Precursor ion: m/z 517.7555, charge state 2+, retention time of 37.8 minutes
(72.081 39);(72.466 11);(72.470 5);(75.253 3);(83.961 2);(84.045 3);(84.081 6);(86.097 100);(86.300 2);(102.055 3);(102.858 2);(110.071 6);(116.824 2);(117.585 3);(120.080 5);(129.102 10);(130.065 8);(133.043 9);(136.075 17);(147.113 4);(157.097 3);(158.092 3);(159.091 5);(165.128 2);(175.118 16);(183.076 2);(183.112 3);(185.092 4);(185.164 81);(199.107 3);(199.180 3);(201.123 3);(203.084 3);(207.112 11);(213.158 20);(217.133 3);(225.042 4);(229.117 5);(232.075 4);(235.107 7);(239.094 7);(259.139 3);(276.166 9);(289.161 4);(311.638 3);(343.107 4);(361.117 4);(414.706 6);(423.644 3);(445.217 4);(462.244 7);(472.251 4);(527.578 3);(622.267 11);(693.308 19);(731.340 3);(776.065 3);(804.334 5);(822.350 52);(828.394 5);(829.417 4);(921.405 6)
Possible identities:
1. LVEAC(+57.02)WTR (prob. 0.99)
Chemical formula: C45H71N13O13S | Monoisotopic mass: 1033.5015 Da | Precursor error: -4.9 ppm | Backbone bonds with an ion: 6 of 7 | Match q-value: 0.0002 | From protein: PilZ domain-containing protein (NITMOv2_1712, A0A0K2GBZ4) | Residues: 90-97
Ion assignments: immonium V (72.08) | immonium E-H2O (84.05) | immonium L/I (86.10) | immonium E (102.06) | immonium C(cam) (133.04) | y1-NH3 (158.09) | immonium W (159.09) | y1 (175.12) | a2 (185.16) | internal VE-CO (201.12) | b2 (213.16) | internal VE (229.12) | internal AC(+57.02) (232.08) | y2-NH3 (259.14) | y2 (276.17) | y4^2 (311.64) | internal EAC(+57.02)-H2O (343.11) | internal EAC(+57.02) (361.12) | y3-NH3 (445.22) | y3 (462.24) | y4 (622.27) | y5 (693.31) | y6-H2O (804.33) | y6 (822.35)

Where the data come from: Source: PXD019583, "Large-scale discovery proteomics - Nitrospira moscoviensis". The sample material stems from Nitrospira moscoviensis. Sample details: run type: fraction series; strain: M-1; genome: NZ_CP011801.1; material: cells; medium: NOB mineral salts medium with nitrite; setting: membrane bioreactor, steady state; extract: soluble protein fraction, high pH reversed-phase fractionated; fraction: high pH fraction 5. Cleaved with trypsin. Instrument | Q Exactive.